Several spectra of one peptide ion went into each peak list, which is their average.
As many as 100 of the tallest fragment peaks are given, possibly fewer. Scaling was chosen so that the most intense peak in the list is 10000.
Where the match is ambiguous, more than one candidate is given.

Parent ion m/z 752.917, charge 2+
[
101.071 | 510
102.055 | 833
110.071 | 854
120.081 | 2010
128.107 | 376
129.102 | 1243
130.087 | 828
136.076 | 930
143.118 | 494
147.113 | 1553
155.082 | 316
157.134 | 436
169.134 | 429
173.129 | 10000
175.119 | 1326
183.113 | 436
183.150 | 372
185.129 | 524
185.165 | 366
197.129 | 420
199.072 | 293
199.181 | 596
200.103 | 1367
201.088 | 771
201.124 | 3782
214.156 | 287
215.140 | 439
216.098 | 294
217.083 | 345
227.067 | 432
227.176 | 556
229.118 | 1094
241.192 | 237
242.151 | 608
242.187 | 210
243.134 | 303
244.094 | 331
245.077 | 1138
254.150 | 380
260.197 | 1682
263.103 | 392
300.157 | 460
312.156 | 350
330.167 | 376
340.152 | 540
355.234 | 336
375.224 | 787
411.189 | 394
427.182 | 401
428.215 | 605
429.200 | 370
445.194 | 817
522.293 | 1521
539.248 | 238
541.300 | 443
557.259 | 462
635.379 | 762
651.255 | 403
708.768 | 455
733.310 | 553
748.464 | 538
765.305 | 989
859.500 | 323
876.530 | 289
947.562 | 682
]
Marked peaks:
147.113 → y1
260.197 → y2
375.224 → y3
522.293 → y4
635.379 → y5
748.464 → y6
947.562 → y8
201.124 → b2
330.167 → b3
445.194 → b4
129.102 → y1-H2O
130.087 → y1-NH3
242.187 → y2-H2O
859.500 → y7-NH3
183.113 → b2-H2O
312.156 → b3-H2O
427.182 → b4-H2O
173.129 → a2
157.134 → int(LA-CO)
185.129 → int(LA)
199.181 → int(LI-CO)
200.103 → int(AQ)
214.156 → int(QL-CO)
215.140 → int(IE-CO)
217.083 → int(ED-CO)
227.067 → int(ED-H2O)
227.176 → int(LI)
229.118 → int(DL)
242.151 → int(QL)
243.134 → int(IE)
245.077 → int(ED)
263.103 → int(FD)
300.157 → int(DLA)
355.234 → int(QLI)
428.215 → int(DLAQ)
429.200 → int(EDLA)
101.071 → Imm-Q
102.055 → Imm-E
120.081 → Imm-F
Hits:
#1 SIEDLAQLIFDLK	99%
Modifications: none
Formula: C69H113N15O22
Source protein: Glutamate synthase [NADPH] large chain (gltB, P09831)
Residues: 976-988
Order not shown by the fragments: S1-I2, A6-Q7

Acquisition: Sample from Escherichia coli. Spectra were acquired by HCD fragmentation.